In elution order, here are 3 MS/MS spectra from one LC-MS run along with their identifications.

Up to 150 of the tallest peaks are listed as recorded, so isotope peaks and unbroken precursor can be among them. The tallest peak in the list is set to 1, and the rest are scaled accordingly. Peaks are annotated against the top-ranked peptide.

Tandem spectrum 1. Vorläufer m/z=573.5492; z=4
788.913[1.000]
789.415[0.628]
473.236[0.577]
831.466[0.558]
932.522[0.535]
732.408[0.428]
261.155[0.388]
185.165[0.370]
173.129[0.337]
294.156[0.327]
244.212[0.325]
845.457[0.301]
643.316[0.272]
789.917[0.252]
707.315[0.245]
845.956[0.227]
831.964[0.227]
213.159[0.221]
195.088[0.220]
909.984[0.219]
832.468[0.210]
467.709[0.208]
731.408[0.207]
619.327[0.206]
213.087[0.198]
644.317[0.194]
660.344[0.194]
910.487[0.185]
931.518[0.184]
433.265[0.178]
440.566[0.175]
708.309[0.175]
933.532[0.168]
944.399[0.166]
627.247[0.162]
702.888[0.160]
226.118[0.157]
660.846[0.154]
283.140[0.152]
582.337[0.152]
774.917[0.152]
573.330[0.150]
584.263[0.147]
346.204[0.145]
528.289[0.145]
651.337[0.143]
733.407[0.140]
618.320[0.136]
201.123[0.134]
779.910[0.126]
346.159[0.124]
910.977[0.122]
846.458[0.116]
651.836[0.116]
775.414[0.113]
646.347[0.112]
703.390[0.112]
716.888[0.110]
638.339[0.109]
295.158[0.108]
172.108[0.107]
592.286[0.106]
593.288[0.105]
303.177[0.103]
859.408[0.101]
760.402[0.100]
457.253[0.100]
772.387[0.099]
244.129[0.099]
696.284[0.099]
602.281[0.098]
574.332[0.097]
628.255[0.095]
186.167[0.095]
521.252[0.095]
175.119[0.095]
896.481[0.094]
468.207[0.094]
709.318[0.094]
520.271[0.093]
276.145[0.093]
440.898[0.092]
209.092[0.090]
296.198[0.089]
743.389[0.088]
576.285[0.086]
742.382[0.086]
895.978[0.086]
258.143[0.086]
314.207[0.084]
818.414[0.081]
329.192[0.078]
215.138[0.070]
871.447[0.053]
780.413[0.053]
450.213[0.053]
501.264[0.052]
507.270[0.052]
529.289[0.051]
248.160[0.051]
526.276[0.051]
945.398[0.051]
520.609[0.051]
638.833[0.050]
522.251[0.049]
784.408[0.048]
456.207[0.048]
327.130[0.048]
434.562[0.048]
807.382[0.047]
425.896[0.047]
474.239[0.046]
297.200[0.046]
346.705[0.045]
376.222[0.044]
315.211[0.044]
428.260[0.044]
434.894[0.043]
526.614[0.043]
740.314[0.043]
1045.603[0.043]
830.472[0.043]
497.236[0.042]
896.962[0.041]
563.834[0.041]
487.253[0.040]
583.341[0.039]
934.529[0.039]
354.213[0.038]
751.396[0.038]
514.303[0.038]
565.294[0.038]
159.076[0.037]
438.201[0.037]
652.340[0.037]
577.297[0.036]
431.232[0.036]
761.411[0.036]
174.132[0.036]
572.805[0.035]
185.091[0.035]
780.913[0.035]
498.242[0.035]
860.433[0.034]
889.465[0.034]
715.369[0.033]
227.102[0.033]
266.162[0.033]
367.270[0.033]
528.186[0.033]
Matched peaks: b15²⁺ (788.913), b15²⁺ 13C (789.415), y4 (473.236), y2 (261.155), b16²⁺ (845.457), b15²⁺ 13C2 (789.917), b16²⁺ 13C (845.956), b17²⁺ (909.984), b12²⁺ (660.344), b17²⁺ 13C (910.487), b12³⁺ (440.566), b12²⁺ 13C (660.846), b6 (582.337), y5-H2O (584.263), b12-H2O²⁺ (651.337), b15-H2O²⁺ (779.910), b16²⁺ 13C2 (846.458), b12-H2O²⁺ 13C (651.836), b13²⁺ (716.888), y8 (859.408), b14²⁺ (760.402), y7 (772.387), y2-NH3 (244.129), y5 (602.281), b12³⁺ 13C (440.898), int ISG (258.143), b3 (329.192), b15-H2O²⁺ 13C (780.413), b14³⁺ (507.270), b15³⁺ (526.276), y4-NH3 (456.207), int PDN (327.130), y4 13C (474.239), b4 (428.260), b15³⁺ 13C (526.614), b6 13C (583.341), b14-H2O²⁺ (751.396), b12-H2O²⁺ 13C2 (652.340), b15-H2O²⁺ 13C2 (780.913), y6 (715.369)
Peptide: ATRVPGHEDRVTISGLEPDNK [0.99]
Mods: none | Theoretical neutral mass: 2290.1666 Da | Error: +0.5 ppm | Measured neutral mass: 2290.168 Da
Probable second peptide in the scan: VLTVINQTQK/2 at m/z 572.34, with b2 (213.159), b3 (314.207), y3 (376.222), y5 (618.320), y6 (731.408), y7 (830.472), y8 (931.518)

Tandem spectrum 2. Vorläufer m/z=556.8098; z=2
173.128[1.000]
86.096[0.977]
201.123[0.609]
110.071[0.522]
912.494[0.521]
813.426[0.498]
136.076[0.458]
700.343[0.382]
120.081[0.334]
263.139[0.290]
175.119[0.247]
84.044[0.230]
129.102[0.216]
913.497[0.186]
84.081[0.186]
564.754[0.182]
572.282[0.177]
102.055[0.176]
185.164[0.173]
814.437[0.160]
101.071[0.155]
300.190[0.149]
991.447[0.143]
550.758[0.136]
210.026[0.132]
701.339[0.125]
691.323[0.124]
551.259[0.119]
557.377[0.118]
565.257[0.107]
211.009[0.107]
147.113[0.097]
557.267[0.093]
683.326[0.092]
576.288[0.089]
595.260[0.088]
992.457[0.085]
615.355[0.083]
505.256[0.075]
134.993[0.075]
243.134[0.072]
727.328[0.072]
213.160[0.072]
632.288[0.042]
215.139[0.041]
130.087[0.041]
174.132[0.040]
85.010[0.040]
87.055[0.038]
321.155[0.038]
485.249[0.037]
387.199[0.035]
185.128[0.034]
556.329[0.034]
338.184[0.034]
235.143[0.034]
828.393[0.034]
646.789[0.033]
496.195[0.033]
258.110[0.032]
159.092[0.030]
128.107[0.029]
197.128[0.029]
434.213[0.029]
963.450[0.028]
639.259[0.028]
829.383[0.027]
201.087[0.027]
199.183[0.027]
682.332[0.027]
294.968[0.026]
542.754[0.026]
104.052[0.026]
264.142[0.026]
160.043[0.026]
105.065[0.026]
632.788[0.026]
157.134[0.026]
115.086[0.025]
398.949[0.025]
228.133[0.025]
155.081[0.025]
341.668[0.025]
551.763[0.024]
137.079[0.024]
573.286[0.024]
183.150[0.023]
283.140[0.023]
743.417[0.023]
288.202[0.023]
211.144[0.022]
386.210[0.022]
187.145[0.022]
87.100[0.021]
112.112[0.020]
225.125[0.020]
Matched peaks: a2 (173.128), imm(L/I) (86.096), b2 (201.123), y7 (912.494), y6 (813.426), imm(Y) (136.076), y5 (700.343), imm(F) (120.081), y1 (175.119), imm(Q-NH3) (84.044), y7 13C (913.497), y4 (572.282), int IV-CO (185.164), imm(Q) (101.071), b3 (300.190), int IV (213.160), a2 13C (174.132), y2-NH3 (321.155), y3 (485.249), y2 (338.184), y5-H2O (682.332), y5-H2O²⁺ (341.668), imm(Y) 13C (137.079), y4 13C (573.286), imm(L/I) 13C (87.100)
Peptide: SIVLQSFYR [0.99]
Mods: none | Theoretical neutral mass: 1111.6026 Da | Error: +2.2 ppm | Measured neutral mass: 1111.605 Da

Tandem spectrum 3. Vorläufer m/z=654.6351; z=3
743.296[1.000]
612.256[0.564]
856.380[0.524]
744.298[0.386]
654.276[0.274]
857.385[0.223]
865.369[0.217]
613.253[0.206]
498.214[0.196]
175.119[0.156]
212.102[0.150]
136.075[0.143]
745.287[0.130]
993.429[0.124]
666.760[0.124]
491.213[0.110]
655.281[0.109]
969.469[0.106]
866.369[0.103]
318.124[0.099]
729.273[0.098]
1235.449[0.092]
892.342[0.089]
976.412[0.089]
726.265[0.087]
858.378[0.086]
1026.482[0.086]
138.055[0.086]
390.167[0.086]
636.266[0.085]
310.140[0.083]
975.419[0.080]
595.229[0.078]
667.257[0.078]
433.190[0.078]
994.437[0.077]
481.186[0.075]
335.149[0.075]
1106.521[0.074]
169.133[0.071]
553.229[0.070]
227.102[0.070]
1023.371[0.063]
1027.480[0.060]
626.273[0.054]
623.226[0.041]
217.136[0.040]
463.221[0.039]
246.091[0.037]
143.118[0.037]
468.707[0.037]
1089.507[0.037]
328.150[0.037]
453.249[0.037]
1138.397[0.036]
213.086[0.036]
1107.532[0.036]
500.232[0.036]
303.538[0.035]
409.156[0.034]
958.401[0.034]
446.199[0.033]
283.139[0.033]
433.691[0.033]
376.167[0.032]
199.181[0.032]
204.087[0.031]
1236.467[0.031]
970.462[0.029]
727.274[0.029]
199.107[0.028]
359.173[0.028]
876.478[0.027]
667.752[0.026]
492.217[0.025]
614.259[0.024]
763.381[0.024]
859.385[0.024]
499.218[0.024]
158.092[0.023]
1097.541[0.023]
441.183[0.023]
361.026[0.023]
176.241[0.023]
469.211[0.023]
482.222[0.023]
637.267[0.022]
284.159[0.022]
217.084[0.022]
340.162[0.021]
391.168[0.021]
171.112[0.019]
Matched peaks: y5 (743.296), y4 (612.256), y6 (856.380), y5 13C (744.298), y6 13C (857.385), b7 (865.369), y3 (498.214), y1 (175.119), int PN (212.102), imm(Y) (136.075), b9 (993.429), b4 (491.213), y7 (969.469), b7 13C (866.369), y2-NH3 (318.124), b9-NH3 (976.412), y5-NH3 (726.265), y8 (1026.482), int PEY (390.167), b5-H2O (636.266), b3-H2O (310.140), b9-H2O (975.419), y4-NH3 (595.229), b9 13C (994.437), y3-NH3 (481.186), y2 (335.149), b10 (1106.521), int PEYY (553.229), int PE (227.102), y8 13C (1027.480), a4 (463.221), int MN (246.091), b3 (328.150), int PNAGL (453.249), b10 13C (1107.532), int MNY (409.156), int PNA (283.139), y5-NH3 13C (727.274), b2 (199.107), int IMN (359.173), b4 13C (492.217), y3 13C (499.218), y1-NH3 (158.092), b5-H2O 13C (637.267), int PNAG (340.162), int PEY 13C (391.168), a2 (171.112)
Peptide: TPEYYPNAGLIMNYC[+57.0215]R [0.99]
Mods: carbamidomethylation on C15 | Theoretical neutral mass: 1960.8812 Da | Error: +1.2 ppm | Measured neutral mass: 1960.883 Da

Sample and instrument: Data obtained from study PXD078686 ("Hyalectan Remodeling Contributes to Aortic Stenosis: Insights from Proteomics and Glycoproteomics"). The origin of the sample is Homo sapiens. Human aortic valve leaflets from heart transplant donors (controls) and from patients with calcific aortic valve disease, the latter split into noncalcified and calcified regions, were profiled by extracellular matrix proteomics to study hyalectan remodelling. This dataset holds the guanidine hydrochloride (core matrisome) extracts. The sample: material: aortic valve leaflet; extract: 4 M guanidine hydrochloride extract (core matrisome), deglycosylated. Protein digestion was performed with trypsin. Fragmentation by HCD; spectra measured on Q Exactive HF.